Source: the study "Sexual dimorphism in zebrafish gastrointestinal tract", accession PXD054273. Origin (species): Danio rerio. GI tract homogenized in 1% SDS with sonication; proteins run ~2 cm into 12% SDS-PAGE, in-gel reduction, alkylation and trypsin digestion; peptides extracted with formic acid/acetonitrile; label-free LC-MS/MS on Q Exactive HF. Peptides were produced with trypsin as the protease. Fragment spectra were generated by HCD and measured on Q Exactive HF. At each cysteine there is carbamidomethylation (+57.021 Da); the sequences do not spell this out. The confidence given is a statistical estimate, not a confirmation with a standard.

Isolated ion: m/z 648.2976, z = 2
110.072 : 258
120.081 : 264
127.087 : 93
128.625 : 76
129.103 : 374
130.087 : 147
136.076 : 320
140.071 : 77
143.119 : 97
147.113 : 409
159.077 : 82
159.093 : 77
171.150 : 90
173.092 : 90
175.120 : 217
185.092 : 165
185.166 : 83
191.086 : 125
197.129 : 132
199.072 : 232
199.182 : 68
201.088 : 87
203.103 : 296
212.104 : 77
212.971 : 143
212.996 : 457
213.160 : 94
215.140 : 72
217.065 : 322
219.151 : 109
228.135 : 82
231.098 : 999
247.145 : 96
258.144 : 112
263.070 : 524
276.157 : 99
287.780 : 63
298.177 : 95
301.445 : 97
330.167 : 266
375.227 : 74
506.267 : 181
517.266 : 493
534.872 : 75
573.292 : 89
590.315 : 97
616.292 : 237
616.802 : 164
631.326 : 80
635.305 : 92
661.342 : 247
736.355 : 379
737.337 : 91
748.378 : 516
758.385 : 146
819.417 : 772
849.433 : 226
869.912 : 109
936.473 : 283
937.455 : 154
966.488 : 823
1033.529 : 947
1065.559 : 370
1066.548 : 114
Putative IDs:
* M[+15.9949]DPSLTEMVEK (confident)
Mods: oxidation on M1 | Elemental formula: C53H90N12O21S2 | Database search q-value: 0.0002 | From protein: Intestinal-type alkaline phosphatase isoform X1 (alpi.2, A0AC58IF05) | Residues: 311-321 | Protein's organism: Danio rerio
Assignments:
110.072 : 258 (none)
120.081 : 264 (none)
127.087 : 93 (none)
128.625 : 76 (none)
129.103 : 374 (y1-H2O)
130.087 : 147 (y1-NH3)
136.076 : 320 (none)
140.071 : 77 (none)
143.119 : 97 (none)
147.113 : 409 (y1)
159.077 : 82 (none)
159.093 : 77 (none)
171.150 : 90 (none)
173.092 : 90 (none)
175.120 : 217 (none)
185.092 : 165 (none)
185.166 : 83 (none)
191.086 : 125 (none)
197.129 : 132 (none)
199.072 : 232 (b2-CH4SO)
199.182 : 68 (none)
201.088 : 87 (none)
203.103 : 296 (none)
212.104 : 77 (none)
212.971 : 143 (none)
212.996 : 457 (none)
213.160 : 94 (none)
215.140 : 72 (none)
217.065 : 322 (none)
219.151 : 109 (none)
228.135 : 82 (none)
231.098 : 999 (none)
247.145 : 96 (none)
258.144 : 112 (y2-H2O)
263.070 : 524 (b2)
276.157 : 99 (y2)
287.780 : 63 (none)
298.177 : 95 (int(PSL))
301.445 : 97 (none)
330.167 : 266 (none)
375.227 : 74 (y3)
506.267 : 181 (y4)
517.266 : 493 (y9²⁺)
534.872 : 75 (none)
573.292 : 89 (none)
590.315 : 97 (none)
616.292 : 237 (none)
616.802 : 164 (none)
631.326 : 80 (none)
635.305 : 92 (y5)
661.342 : 247 (none)
736.355 : 379 (y6)
737.337 : 91 (none)
748.378 : 516 (none)
758.385 : 146 (none)
819.417 : 772 (none)
849.433 : 226 (y7)
869.912 : 109 (none)
936.473 : 283 (y8)
937.455 : 154 (none)
966.488 : 823 (none)
1033.529 : 947 (y9)
1065.559 : 370 (none)
1066.548 : 114 (none)